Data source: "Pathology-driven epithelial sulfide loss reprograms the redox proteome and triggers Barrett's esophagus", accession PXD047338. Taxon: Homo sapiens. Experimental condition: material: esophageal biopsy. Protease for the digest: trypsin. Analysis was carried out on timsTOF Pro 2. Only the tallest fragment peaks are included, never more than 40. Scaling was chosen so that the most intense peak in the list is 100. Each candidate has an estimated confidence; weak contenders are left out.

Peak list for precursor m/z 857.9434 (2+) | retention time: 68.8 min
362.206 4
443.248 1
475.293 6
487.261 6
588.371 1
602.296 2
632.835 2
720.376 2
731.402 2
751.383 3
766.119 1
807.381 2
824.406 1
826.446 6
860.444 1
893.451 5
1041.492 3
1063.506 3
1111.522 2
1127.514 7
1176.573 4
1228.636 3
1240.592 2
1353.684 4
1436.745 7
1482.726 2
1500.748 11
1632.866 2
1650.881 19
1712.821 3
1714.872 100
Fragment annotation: 362.206 -> b3, 475.293 -> b4, 487.261 -> y4, 588.371 -> b5, 602.296 -> y5, 893.451 -> y7, 1127.514 -> y9, 1228.636 -> b10, 1240.592 -> y10, 1353.684 -> y11, 1436.745 -> y12-CH4SO, 1482.726 -> y12-H2O, 1500.748 -> y12, 1714.872 -> prec
Potential peptides:
1. TIFIISM(+15.99)YKDSQPR - 0.99
Elemental formula: C77H123N19O23S; Monoisotopic mass: 1713.8760 Da; Error: -2.2 ppm; Bond coverage: 7 of 13; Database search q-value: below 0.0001; Protein match: Interleukin-18 (IL18, Q14116); Species: Homo sapiens